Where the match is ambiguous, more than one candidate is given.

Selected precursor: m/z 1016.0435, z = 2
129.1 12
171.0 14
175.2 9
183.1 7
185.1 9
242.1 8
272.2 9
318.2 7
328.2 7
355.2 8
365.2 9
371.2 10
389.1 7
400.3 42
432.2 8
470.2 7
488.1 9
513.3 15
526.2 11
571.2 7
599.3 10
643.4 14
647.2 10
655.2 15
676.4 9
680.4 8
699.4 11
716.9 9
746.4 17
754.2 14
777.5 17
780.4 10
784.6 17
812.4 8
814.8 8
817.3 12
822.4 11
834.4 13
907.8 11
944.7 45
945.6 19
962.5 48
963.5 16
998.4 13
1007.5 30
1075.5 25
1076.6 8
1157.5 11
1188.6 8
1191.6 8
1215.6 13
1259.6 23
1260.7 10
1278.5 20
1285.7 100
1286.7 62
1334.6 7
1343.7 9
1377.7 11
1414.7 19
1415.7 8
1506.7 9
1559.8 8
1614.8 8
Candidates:
1. VATTDEEPILGQTYLPRK (prob. 99%)
Modified residues: none | Elemental formula: C90H147N23O30 | Cleavages seen: 12 of 17 | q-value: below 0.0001 | Measured neutral mass: 2030.072 Da | Order not fixed by the main ion series: V1-A2, T4-D5, G11-Q12, P16-K18
Marked peaks:
129.1: y1-H2O
171.0: b2
272.2: b3
355.2: b4-H2O
400.3: y3
470.2: b5-H2O
488.1: b5
513.3: y4
599.3: b6-H2O
643.4: y11²⁺
676.4: y5
746.4: b7
777.5: y6
962.5: y8
963.5: y8+i
1075.5: y9
1076.6: y9+i
1188.6: y10
1285.7: y11
1286.7: y11+i
1414.7: y12
1415.7: y12+i
1614.8: b15-NH3

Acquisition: Peptides were generated by digestion with trypsin. MS instrument: Orbitrap Fusion | fragmentation: HCD. Fragment masses are of low resolution, good to about 0.5 m/z.